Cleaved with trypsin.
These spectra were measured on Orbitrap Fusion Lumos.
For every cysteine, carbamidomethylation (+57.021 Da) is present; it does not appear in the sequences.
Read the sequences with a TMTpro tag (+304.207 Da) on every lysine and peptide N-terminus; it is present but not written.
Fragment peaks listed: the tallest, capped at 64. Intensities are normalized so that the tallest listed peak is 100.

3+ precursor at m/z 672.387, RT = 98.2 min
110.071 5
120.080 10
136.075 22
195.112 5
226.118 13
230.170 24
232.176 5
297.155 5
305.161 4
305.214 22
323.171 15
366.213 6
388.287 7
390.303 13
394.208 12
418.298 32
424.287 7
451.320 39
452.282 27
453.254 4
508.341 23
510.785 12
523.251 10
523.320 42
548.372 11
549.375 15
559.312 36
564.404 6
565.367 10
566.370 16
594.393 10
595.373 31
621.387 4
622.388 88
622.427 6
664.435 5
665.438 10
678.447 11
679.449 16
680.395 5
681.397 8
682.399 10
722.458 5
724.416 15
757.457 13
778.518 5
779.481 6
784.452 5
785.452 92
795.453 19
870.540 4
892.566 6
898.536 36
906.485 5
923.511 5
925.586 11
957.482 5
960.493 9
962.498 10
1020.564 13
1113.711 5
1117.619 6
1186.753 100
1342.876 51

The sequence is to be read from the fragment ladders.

Neutral precursor mass: 2014.139 Da, from m/z 672.387 at charge 3+.

The y ladder begins at 19.018 (water plus a proton) and is read from the C-terminus:
y1 451.320: +432.302 = K(+304.21)
y2 508.341: +57.021 = G
y3 595.373: +87.032 = S
y4 724.416: +129.043 = E
y5 795.453: +71.037 = A
y6 923.511: +128.058 = Q
y7 1020.564: +97.053 = P
y8 1117.619: +97.055 = P
Whole peptide (MH+) minus the last y ion: 897.53 = a gap of unknown composition

b ions: N-terminus first, starting mass one proton (1.007):
b1 452.282: +451.275 = F with the terminal +304.21
b2 523.320: +71.038 = A
b3 622.388: +99.068 = V
b4 785.452: +163.064 = Y
b5 898.536: +113.084 = L/I

The matched peptide is FAVYLPPQAESGK, calculated mass 2014.138 Da. The masses do not tell L from I, so that choice is not read from the ladders.

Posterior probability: 99%
Fragment annotation: {"785.452": "b4", "622.388": "b3", "523.320": "b2", "451.320": "y1", "898.536": "b5", "559.312": "y8++", "595.373": "y3", "452.282": "b1", "508.341": "y2", "305.214": "whole tag", "136.075": "immonium Y", "795.453": "y5", "323.171": "int(PPQ)", "724.416": "y4", "757.457": "a4", "226.118": "int(PQ)", "1020.564": "y7", "394.208": "int(PPQA)", "510.785": "y7++", "120.080": "immonium F", "523.251": "int(PPQAE)", "594.393": "a3", "424.287": "a1", "1117.619": "y8", "195.112": "int(PP)", "923.511": "y6", "906.485": "y6-NH3", "297.155": "int(PQA)", "453.254": "y6-H2O++", "870.540": "a5"}